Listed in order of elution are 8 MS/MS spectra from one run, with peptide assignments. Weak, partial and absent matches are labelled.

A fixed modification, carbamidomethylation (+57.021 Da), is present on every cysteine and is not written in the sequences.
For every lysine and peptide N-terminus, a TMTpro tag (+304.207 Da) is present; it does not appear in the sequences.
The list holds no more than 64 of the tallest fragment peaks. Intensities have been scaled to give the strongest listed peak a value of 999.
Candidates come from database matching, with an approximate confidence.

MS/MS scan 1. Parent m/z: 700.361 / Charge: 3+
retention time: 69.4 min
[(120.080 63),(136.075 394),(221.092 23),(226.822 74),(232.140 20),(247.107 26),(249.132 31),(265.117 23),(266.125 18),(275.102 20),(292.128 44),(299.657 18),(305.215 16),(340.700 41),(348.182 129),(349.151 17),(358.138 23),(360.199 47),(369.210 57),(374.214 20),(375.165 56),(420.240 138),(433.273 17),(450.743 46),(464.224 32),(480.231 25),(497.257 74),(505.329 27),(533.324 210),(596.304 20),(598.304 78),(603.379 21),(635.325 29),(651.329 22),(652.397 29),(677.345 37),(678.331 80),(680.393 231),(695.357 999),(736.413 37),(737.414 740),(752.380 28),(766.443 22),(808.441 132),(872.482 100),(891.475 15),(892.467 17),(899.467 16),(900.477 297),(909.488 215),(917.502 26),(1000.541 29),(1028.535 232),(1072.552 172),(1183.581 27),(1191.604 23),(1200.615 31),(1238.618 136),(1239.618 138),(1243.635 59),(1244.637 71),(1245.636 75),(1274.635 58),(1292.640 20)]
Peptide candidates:
- QLGYAEFSFGPATHNR (0.65)
- QLGYAEFSFPGATHNR (0.05)
The peaks leave doubt about the order of one residue pair.
Fragment matches (top candidate):
[(120.080 63) imm F,(136.075 394) imm Y,(221.092 23) ?,(226.822 74) ?,(232.140 20) ?,(247.107 26) ?,(249.132 31) ?,(265.117 23) ?,(266.125 18) ?,(275.102 20) ?,(292.128 44) internal GYA,(299.657 18) y5(2+),(305.215 16) cleaved tag,(340.700 41) ?,(348.182 129) y6(2+),(349.151 17) ?,(358.138 23) ?,(360.199 47) ?,(369.210 57) ?,(374.214 20) ?,(375.165 56) ?,(420.240 138) ?,(433.273 17) b1,(450.743 46) ?,(464.224 32) ?,(480.231 25) ?,(497.257 74) ?,(505.329 27) ?,(533.324 210) ?,(596.304 20) ?,(598.304 78) y5,(603.379 21) b3,(635.325 29) ?,(651.329 22) ?,(652.397 29) ?,(677.345 37) y6-H2O,(678.331 80) y6-NH3,(680.393 231) ?,(695.357 999) y6,(736.413 37) ?,(737.414 740) ?,(752.380 28) y7,(766.443 22) b4,(808.441 132) ?,(872.482 100) ?,(891.475 15) ?,(892.467 17) ?,(899.467 16) ?,(900.477 297) ?,(909.488 215) ?,(917.502 26) ?,(1000.541 29) ?,(1028.535 232) ?,(1072.552 172) ?,(1183.581 27) ?,(1191.604 23) ?,(1200.615 31) b8,(1238.618 136) ?,(1239.618 138) ?,(1243.635 59) ?,(1244.637 71) ?,(1245.636 75) ?,(1274.635 58) ?,(1292.640 20) ?]

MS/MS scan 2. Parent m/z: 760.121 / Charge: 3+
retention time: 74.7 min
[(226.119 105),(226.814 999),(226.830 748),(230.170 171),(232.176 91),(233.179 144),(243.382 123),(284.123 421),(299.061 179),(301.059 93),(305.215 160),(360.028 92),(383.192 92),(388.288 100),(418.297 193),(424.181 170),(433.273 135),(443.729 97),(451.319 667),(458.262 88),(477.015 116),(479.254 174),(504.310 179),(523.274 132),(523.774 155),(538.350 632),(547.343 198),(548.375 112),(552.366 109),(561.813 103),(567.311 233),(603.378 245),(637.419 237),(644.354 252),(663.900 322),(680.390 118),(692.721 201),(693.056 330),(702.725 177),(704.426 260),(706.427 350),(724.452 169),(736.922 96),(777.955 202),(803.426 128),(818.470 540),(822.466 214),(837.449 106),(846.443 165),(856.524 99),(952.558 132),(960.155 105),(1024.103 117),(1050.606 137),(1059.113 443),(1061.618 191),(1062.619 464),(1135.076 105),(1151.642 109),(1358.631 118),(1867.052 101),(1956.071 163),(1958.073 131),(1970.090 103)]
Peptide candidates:
- FDIVKDEVTATK (0.99)
Explained intensity: 16%; Source protein: Translation initiation factor IF-2 (infB, Q6MMS6); Organism: Bdellovibrio bacteriovorus; Residues the ladder does not order: F1-D2, V4-D6, E7-V8, T9-A10
Fragment matches:
[(226.119 105) ?,(226.814 999) ?,(226.830 748) ?,(230.170 171) ?,(232.176 91) ?,(233.179 144) ?,(243.382 123) ?,(284.123 421) ?,(299.061 179) ?,(301.059 93) ?,(305.215 160) cleaved tag,(360.028 92) ?,(383.192 92) ?,(388.288 100) ?,(418.297 193) ?,(424.181 170) ?,(433.273 135) ?,(443.729 97) ?,(451.319 667) y1,(458.262 88) ?,(477.015 116) ?,(479.254 174) ?,(504.310 179) ?,(523.274 132) ?,(523.774 155) ?,(538.350 632) ?,(547.343 198) ?,(548.375 112) ?,(552.366 109) y2,(561.813 103) ?,(567.311 233) b2,(603.378 245) ?,(637.419 237) ?,(644.354 252) ?,(663.900 322) b6(2+),(680.390 118) b3,(692.721 201) ?,(693.056 330) ?,(702.725 177) ?,(704.426 260) ?,(706.427 350) ?,(724.452 169) y4,(736.922 96) ?,(777.955 202) b8(2+),(803.426 128) ?,(818.470 540) ?,(822.466 214) ?,(837.449 106) ?,(846.443 165) ?,(856.524 99) y10(2+),(952.558 132) y6,(960.155 105) ?,(1024.103 117) ?,(1050.606 137) ?,(1059.113 443) ?,(1061.618 191) ?,(1062.619 464) ?,(1135.076 105) ?,(1151.642 109) ?,(1358.631 118) ?,(1867.052 101) ?,(1956.071 163) ?,(1958.073 131) ?,(1970.090 103) ?]

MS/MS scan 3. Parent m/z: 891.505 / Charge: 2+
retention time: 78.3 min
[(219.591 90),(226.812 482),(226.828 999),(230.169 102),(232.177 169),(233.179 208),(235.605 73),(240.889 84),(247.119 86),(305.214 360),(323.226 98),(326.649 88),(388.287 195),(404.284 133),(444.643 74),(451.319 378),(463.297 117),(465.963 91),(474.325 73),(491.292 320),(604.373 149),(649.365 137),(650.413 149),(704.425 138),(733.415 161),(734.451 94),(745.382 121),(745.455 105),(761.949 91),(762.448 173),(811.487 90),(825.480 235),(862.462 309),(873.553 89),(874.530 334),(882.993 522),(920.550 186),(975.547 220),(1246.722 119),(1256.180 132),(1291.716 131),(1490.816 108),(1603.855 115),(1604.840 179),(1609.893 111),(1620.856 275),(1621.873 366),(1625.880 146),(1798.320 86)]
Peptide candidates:
- WLEELKNQN (0.99)
Explained intensity: 31%; Source protein: Dephospho-CoA kinase (coaE, Q6MIK8); Organism: Bdellovibrio bacteriovorus; Residues the ladder does not order: N7-Q8
Fragment matches:
[(219.591 90) ?,(226.812 482) ?,(226.828 999) ?,(230.169 102) ?,(232.177 169) ?,(233.179 208) ?,(235.605 73) ?,(240.889 84) ?,(247.119 86) ?,(305.214 360) cleaved tag,(323.226 98) ?,(326.649 88) ?,(388.287 195) ?,(404.284 133) ?,(444.643 74) ?,(451.319 378) ?,(463.297 117) a1,(465.963 91) ?,(474.325 73) ?,(491.292 320) b1,(604.373 149) b2,(649.365 137) ?,(650.413 149) ?,(704.425 138) b6(2+),(733.415 161) b3,(734.451 94) ?,(745.382 121) ?,(745.455 105) ?,(761.949 91) ?,(762.448 173) ?,(811.487 90) ?,(825.480 235) b8(2+),(862.462 309) b4,(873.553 89) ?,(874.530 334) ?,(882.993 522) p-NH3(2+),(920.550 186) y5,(975.547 220) b5,(1246.722 119) ?,(1256.180 132) ?,(1291.716 131) y8,(1490.816 108) ?,(1603.855 115) ?,(1604.840 179) ?,(1609.893 111) ?,(1620.856 275) ?,(1621.873 366) ?,(1625.880 146) ?,(1798.320 86) ?]

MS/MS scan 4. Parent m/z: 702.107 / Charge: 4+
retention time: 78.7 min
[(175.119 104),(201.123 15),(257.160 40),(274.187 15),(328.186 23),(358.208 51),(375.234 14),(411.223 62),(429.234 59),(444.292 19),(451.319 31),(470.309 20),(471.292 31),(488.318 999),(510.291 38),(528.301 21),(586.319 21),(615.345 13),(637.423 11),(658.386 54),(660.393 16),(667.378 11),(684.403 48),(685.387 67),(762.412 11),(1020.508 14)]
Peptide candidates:
- YFFNSGISSSDGDSLASESVK (0.90)
Explained intensity: 4%; Source protein: RNA polymerase sigma-54 factor (rpoN, Q6MPK9); Organism: Bdellovibrio bacteriovorus; Residues the ladder does not order: Y1-F2, N4-G6, I7-E18, S19-V20
Fragment matches:
[(175.119 104) ?,(201.123 15) ?,(257.160 40) ?,(274.187 15) ?,(328.186 23) ?,(358.208 51) ?,(375.234 14) ?,(411.223 62) ?,(429.234 59) ?,(444.292 19) ?,(451.319 31) y1,(470.309 20) ?,(471.292 31) ?,(488.318 999) ?,(510.291 38) ?,(528.301 21) ?,(586.319 21) ?,(615.345 13) b2,(637.423 11) y3,(658.386 54) ?,(660.393 16) ?,(667.378 11) ?,(684.403 48) ?,(685.387 67) ?,(762.412 11) b3,(1020.508 14) b6]

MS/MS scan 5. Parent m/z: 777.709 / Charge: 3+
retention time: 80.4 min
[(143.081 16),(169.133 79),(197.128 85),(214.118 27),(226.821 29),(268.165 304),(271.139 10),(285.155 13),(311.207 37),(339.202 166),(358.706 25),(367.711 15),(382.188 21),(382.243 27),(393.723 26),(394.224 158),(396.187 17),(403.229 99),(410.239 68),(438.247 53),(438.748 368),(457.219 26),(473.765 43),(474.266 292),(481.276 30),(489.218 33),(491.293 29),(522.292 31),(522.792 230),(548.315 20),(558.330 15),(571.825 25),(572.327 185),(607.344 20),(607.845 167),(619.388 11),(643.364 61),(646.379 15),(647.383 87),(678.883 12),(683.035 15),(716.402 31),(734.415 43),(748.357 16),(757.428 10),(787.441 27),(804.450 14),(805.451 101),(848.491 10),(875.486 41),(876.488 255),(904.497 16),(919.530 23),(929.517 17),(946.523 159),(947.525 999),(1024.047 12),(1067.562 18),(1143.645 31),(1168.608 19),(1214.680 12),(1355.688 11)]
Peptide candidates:
- DM(ox)SHADWTYFNQLLNR (0.90)
Explained intensity: 2%; Source protein: Putative hydrolase (Bd0978, Q6MP85); Organism: Bdellovibrio bacteriovorus; Residues the ladder does not order: D1-H4, A5-D6, N11-R16
Fragment matches:
[(143.081 16) ?,(169.133 79) ?,(197.128 85) ?,(214.118 27) ?,(226.821 29) ?,(268.165 304) ?,(271.139 10) ?,(285.155 13) ?,(311.207 37) ?,(339.202 166) ?,(358.706 25) ?,(367.711 15) ?,(382.188 21) ?,(382.243 27) ?,(393.723 26) ?,(394.224 158) ?,(396.187 17) b4(2+),(403.229 99) ?,(410.239 68) ?,(438.247 53) ?,(438.748 368) ?,(457.219 26) ?,(473.765 43) ?,(474.266 292) ?,(481.276 30) ?,(489.218 33) b6(2+),(491.293 29) ?,(522.292 31) ?,(522.792 230) ?,(548.315 20) ?,(558.330 15) ?,(571.825 25) ?,(572.327 185) ?,(607.344 20) ?,(607.845 167) ?,(619.388 11) ?,(643.364 61) ?,(646.379 15) ?,(647.383 87) ?,(678.883 12) ?,(683.035 15) ?,(716.402 31) ?,(734.415 43) ?,(748.357 16) ?,(757.428 10) y6,(787.441 27) ?,(804.450 14) ?,(805.451 101) ?,(848.491 10) ?,(875.486 41) ?,(876.488 255) ?,(904.497 16) y7,(919.530 23) ?,(929.517 17) ?,(946.523 159) ?,(947.525 999) ?,(1024.047 12) ?,(1067.562 18) y8,(1143.645 31) ?,(1168.608 19) y9,(1214.680 12) ?,(1355.688 11) ?]

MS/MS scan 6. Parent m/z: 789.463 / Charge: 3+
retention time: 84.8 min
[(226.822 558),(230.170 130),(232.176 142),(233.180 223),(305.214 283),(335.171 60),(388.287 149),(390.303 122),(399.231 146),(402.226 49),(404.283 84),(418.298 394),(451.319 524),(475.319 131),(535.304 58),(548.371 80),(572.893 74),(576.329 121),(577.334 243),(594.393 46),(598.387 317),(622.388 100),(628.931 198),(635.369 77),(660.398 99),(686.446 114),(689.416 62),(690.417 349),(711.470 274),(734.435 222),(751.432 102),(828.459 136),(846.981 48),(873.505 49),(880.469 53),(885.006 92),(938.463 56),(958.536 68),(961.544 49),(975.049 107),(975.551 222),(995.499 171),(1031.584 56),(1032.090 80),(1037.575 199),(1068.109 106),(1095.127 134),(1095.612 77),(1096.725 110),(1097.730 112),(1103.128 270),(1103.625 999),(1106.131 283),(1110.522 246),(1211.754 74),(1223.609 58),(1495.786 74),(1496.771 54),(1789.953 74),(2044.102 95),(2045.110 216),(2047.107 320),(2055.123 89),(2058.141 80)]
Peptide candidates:
- LGFEEDDLKLFK (0.99)
Explained intensity: 36%; Source protein: Type IV pilus biogenesis protein PilB (pilB, Q6MMW4); Organism: Bdellovibrio bacteriovorus; Residues the ladder does not order: none
Fragment matches:
[(226.822 558) ?,(230.170 130) ?,(232.176 142) ?,(233.180 223) ?,(305.214 283) cleaved tag,(335.171 60) ?,(388.287 149) ?,(390.303 122) a1,(399.231 146) ?,(402.226 49) ?,(404.283 84) ?,(418.298 394) b1,(451.319 524) y1,(475.319 131) b2,(535.304 58) ?,(548.371 80) ?,(572.893 74) ?,(576.329 121) ?,(577.334 243) ?,(594.393 46) a3,(598.387 317) y2,(622.388 100) b3,(628.931 198) y5(2+),(635.369 77) ?,(660.398 99) ?,(686.446 114) y6(2+),(689.416 62) ?,(690.417 349) ?,(711.470 274) y3,(734.435 222) ?,(751.432 102) b4,(828.459 136) b9(2+),(846.981 48) ?,(873.505 49) ?,(880.469 53) b5,(885.006 92) b10(2+),(938.463 56) ?,(958.536 68) b11(2+),(961.544 49) ?,(975.049 107) y11(2+),(975.551 222) y11(2+) iso1,(995.499 171) b6,(1031.584 56) ?,(1032.090 80) ?,(1037.575 199) ?,(1068.109 106) ?,(1095.127 134) ?,(1095.612 77) ?,(1096.725 110) ?,(1097.730 112) ?,(1103.128 270) ?,(1103.625 999) ?,(1106.131 283) ?,(1110.522 246) b7,(1211.754 74) ?,(1223.609 58) b8,(1495.786 74) ?,(1496.771 54) ?,(1789.953 74) ?,(2044.102 95) ?,(2045.110 216) ?,(2047.107 320) ?,(2055.123 89) ?,(2058.141 80) ?]

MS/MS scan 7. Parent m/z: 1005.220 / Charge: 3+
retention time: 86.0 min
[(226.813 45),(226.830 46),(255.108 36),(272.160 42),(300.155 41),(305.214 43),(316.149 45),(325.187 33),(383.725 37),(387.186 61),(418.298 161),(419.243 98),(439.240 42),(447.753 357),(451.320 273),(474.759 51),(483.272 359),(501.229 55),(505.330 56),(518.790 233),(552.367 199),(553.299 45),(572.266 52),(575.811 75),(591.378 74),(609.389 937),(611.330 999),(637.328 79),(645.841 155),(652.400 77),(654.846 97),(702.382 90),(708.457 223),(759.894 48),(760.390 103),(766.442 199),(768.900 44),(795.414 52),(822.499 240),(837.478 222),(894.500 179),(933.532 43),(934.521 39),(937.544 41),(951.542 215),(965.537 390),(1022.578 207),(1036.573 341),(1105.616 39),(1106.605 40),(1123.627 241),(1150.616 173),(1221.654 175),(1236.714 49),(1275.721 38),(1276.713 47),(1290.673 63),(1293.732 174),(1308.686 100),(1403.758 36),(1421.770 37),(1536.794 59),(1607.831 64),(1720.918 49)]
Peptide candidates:
- ISFNAGAANASIDALGLTAENVGTK (0.99)
Explained intensity: 64%; Residues the ladder does not order: none
Fragment matches:
[(226.813 45) ?,(226.830 46) ?,(255.108 36) ?,(272.160 42) internal ASI,(300.155 41) internal IDA,(305.214 43) cleaved tag,(316.149 45) internal SID,(325.187 33) ?,(383.725 37) ?,(387.186 61) internal ASID,(418.298 161) b1,(419.243 98) ?,(439.240 42) ?,(447.753 357) ?,(451.320 273) y1,(474.759 51) ?,(483.272 359) ?,(501.229 55) ?,(505.330 56) b2,(518.790 233) ?,(552.367 199) y2,(553.299 45) ?,(572.266 52) ?,(575.811 75) ?,(591.378 74) y3-H2O,(609.389 937) y3,(611.330 999) ?,(637.328 79) ?,(645.841 155) ?,(652.400 77) b3,(654.846 97) ?,(702.382 90) ?,(708.457 223) y4,(759.894 48) ?,(760.390 103) ?,(766.442 199) b4,(768.900 44) ?,(795.414 52) ?,(822.499 240) y5,(837.478 222) b5,(894.500 179) b6,(933.532 43) y6-H2O,(934.521 39) y6-NH3,(937.544 41) a7,(951.542 215) y6,(965.537 390) b7,(1022.578 207) y7,(1036.573 341) b8,(1105.616 39) y8-H2O,(1106.605 40) y8-NH3,(1123.627 241) y8,(1150.616 173) b9,(1221.654 175) b10,(1236.714 49) y9,(1275.721 38) y10-H2O,(1276.713 47) y10-NH3,(1290.673 63) b11-H2O,(1293.732 174) y10,(1308.686 100) b11,(1403.758 36) b12-H2O,(1421.770 37) b12,(1536.794 59) b13,(1607.831 64) b14,(1720.918 49) b15]

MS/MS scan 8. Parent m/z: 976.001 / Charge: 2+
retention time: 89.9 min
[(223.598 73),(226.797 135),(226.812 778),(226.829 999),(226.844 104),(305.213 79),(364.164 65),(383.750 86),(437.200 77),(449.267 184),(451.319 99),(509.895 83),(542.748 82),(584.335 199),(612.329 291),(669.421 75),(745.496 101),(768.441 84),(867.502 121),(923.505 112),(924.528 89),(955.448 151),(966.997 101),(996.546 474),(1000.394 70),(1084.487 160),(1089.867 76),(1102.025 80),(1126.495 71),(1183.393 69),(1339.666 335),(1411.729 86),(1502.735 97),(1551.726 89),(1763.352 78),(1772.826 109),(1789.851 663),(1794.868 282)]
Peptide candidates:
- GSYPMDEVYFILGR (0.90)
Explained intensity: 33%; Source protein: Soluble lytic murein transglycosylase (Bd1285, Q6MNH0); Organism: Bdellovibrio bacteriovorus; Residues the ladder does not order: G1-S2, P4-D6, Y9-R14
Fragment matches:
[(223.598 73) ?,(226.797 135) ?,(226.812 778) ?,(226.829 999) ?,(226.844 104) ?,(305.213 79) cleaved tag,(364.164 65) ?,(383.750 86) ?,(437.200 77) ?,(449.267 184) b2,(451.319 99) ?,(509.895 83) ?,(542.748 82) ?,(584.335 199) a3,(612.329 291) b3,(669.421 75) ?,(745.496 101) ?,(768.441 84) y6,(867.502 121) y7,(923.505 112) ?,(924.528 89) ?,(955.448 151) b6,(966.997 101) p-H2O(2+),(996.546 474) y8,(1000.394 70) ?,(1084.487 160) b7,(1089.867 76) ?,(1102.025 80) ?,(1126.495 71) ?,(1183.393 69) ?,(1339.666 335) y11,(1411.729 86) ?,(1502.735 97) y12,(1551.726 89) ?,(1763.352 78) ?,(1772.826 109) ?,(1789.851 663) ?,(1794.868 282) ?]

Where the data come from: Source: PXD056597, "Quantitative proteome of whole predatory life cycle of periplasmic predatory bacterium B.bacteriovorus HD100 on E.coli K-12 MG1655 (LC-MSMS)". The sample was obtained from Bdellovibrio bacteriovorus HD100. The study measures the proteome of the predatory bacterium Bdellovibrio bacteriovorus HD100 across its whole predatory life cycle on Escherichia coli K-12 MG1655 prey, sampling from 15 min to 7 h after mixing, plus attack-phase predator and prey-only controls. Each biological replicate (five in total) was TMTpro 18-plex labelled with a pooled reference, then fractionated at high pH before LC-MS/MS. Experimental condition: strain: HD100 and K-12 MG1655; material: cell pellet; genotype: wild type; medium: Ca/HEPES buffer. Digestion of the proteins employed trypsin. Instrument = Orbitrap Fusion Lumos.